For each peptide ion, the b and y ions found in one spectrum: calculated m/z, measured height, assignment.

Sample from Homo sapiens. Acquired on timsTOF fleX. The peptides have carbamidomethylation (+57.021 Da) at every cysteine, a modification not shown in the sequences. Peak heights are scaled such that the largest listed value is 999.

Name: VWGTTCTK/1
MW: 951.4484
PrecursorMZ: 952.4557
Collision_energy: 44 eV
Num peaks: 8
286.155 547 b(2)
408.191 931 y(3)
509.239 999 y(4)
610.286 780 y(5)
667.308 848 y(6)
705.302 753 b(6)
806.350 753 b(7)
853.387 684 y(7)

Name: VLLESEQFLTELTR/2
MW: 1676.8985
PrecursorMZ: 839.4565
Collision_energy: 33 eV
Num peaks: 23
213.160 230 b(2)
276.167 314 y(2)
326.244 614 b(3)
389.251 427 y(3)
455.286 378 b(4)
518.293 710 y(4)
542.318 222 b(5)
619.341 462 y(5)
671.361 484 b(6)
732.425 999 y(6)
799.420 498 b(7)
879.493 184 y(7)
946.488 537 b(8)
1007.552 378 y(8)
1059.572 222 b(9)
1136.595 247 y(9)
1160.620 81 b(10)
1223.627 117 y(10)
1289.662 169 b(11)
1352.669 99 y(11)
1402.746 53 b(12)
1465.753 113 y(12)
1503.794 145 b(13)

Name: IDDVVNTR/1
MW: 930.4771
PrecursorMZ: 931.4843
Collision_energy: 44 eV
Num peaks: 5
443.214 999 b(4)
489.278 739 y(4)
542.282 649 b(5)
588.346 519 y(5)
703.373 895 y(6)

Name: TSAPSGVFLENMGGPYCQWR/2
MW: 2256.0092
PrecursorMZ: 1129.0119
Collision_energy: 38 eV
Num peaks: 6
600.299 185 b(7)
909.404 666 y(6)
1023.447 870 y(8)
1234.577 426 b(12)
1268.530 999 y(10)
1397.573 518 y(11)